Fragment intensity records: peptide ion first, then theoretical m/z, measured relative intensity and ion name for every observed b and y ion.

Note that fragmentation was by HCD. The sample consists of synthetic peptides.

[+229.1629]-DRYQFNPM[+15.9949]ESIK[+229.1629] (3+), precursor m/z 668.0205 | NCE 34
(1053.53,330) b(6)
(949.52,100) y(6)
(939.49,60) b(5)
(852.47,50) y(5)
(792.42,60) b(4)
(757.35,70) b(10)^2
(713.83,130) b(9)^2
(705.43,569) y(4)
(664.36,60) b(3)
(649.31,170) b(8)^2
(576.39,659) y(3)
(575.80,350) b(7)^2
(527.27,999) b(6)^2
(501.30,20) b(2)
(489.36,350) y(2)
(475.26,619) y(6)^2
(470.25,130) b(5)^2
(426.74,30) y(5)^2
(396.71,110) b(4)^2
(376.28,769) y(1)
(345.20,120) b(1)
(332.68,30) b(3)^2
(251.15,100) b(2)^2

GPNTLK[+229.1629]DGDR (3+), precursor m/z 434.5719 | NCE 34
(574.32,999) y(8)^2
(564.30,90) b(9)^2
(517.30,480) y(7)^2
(466.77,519) y(6)^2
(462.19,270) y(4)
(410.23,589) y(5)^2
(347.17,370) y(3)
(175.12,529) y(1)
(155.08,200) b(2)

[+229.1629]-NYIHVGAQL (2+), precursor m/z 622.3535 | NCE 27
(984.55,70) b(7)
(913.51,30) b(6)
(856.49,110) b(5)
(757.42,250) b(4)
(624.35,80) y(6)
(620.36,250) b(3)
(556.81,999) b(8)^2
(507.28,60) b(2)
(492.78,599) b(7)^2
(487.29,140) y(5)
(457.26,340) b(6)^2
(428.75,230) b(5)^2
(388.22,60) y(4)
(379.21,509) b(4)^2
(344.21,20) b(1)
(331.20,30) y(3)
(260.16,150) y(2)

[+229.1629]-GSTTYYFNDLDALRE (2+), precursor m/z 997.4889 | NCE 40
(1506.69,20) b(11)
(1278.58,90) b(9)
(1255.60,40) y(10)
(1163.56,30) b(8)
(1092.53,40) y(9)
(1049.51,60) b(7)
(945.46,40) y(8)
(902.45,320) b(6)
(831.42,50) y(7)
(739.38,470) b(5)
(716.39,400) y(6)
(603.31,60) y(5)
(576.32,380) b(4)
(488.28,999) y(4)
(475.27,210) b(3)
(417.25,50) y(3)
(374.22,190) b(2)
(304.16,60) y(2)
(287.19,180) b(1)
(148.06,10) y(1)

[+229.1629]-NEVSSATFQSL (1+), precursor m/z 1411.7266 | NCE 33
(1280.63,180) b(10)
(1193.60,410) b(9)
(1065.54,340) b(8)
(918.47,789) b(7)
(817.43,769) b(6)
(746.39,609) b(5)
(659.36,579) b(4)
(572.32,899) b(3)
(473.26,999) b(2)
(347.19,30) y(3)
(344.21,250) b(1)
(132.10,10) y(1)

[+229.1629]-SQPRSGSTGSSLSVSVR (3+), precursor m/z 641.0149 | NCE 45
(1261.63,40) b(11)
(1223.62,120) y(13)
(1136.59,70) y(12)
(992.54,100) y(10)
(891.49,180) y(9)
(842.47,30) b(6)
(834.47,80) y(8)
(747.44,90) y(7)
(738.89,50) y(15)^2
(731.38,180) b(13)^2
(687.86,110) b(12)^2
(660.40,80) y(6)
(631.32,370) b(11)^2
(587.80,180) b(10)^2
(547.32,180) y(5)
(544.29,80) b(9)^2
(542.31,30) b(3)
(465.25,20) b(7)^2
(460.29,70) y(4)
(445.26,500) b(2)
(361.22,70) y(3)
(349.71,40) b(4)^2
(317.20,160) b(1)
(274.19,80) y(2)
(175.12,999) y(1)